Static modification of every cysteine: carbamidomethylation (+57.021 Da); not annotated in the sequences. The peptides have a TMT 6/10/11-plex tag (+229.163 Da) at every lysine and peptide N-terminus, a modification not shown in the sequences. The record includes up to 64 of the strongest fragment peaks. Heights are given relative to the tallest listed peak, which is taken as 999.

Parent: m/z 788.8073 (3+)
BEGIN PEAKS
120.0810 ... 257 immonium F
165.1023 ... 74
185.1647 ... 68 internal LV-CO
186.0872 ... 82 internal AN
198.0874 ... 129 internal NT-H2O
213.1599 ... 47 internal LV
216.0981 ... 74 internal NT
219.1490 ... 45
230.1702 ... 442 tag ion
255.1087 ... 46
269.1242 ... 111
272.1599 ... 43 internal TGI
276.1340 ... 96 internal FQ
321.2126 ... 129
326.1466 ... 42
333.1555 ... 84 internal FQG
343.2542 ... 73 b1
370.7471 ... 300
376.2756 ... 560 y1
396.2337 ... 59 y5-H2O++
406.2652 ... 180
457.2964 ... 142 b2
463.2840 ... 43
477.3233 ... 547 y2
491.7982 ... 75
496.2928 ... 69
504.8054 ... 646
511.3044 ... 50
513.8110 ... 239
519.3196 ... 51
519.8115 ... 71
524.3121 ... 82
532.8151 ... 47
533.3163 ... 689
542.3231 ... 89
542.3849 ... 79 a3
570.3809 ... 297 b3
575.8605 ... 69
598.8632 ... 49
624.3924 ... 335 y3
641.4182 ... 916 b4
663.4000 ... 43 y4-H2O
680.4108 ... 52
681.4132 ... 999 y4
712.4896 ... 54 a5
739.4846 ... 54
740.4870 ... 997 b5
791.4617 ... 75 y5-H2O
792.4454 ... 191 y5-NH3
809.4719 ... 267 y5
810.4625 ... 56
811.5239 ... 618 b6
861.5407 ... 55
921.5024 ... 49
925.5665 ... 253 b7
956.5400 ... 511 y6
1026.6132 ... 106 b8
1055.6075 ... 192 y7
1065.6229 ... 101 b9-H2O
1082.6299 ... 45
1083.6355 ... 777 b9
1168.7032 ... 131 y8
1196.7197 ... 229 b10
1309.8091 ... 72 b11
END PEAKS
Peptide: INLAVANTGILVFQGFTK
Match confidence: confident, 99%
Modified residues: only the fixed ones | Chemical formula: C105[13C]8H184N24[15N]2O28 | Theoretical neutral mass: 2363.3982 Da | Share of listed intensity explained: 74% | Bond coverage: 17 of 17 | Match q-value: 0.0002 | Order not shown by the fragments: none

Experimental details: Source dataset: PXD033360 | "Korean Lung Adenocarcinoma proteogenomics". The sample material stems from Homo sapiens. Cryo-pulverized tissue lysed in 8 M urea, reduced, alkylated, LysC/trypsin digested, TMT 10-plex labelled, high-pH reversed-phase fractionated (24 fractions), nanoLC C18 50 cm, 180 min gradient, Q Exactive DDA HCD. Digestion of the proteins employed trypsin. Note that the data were acquired on Q Exactive with HCD fragmentation.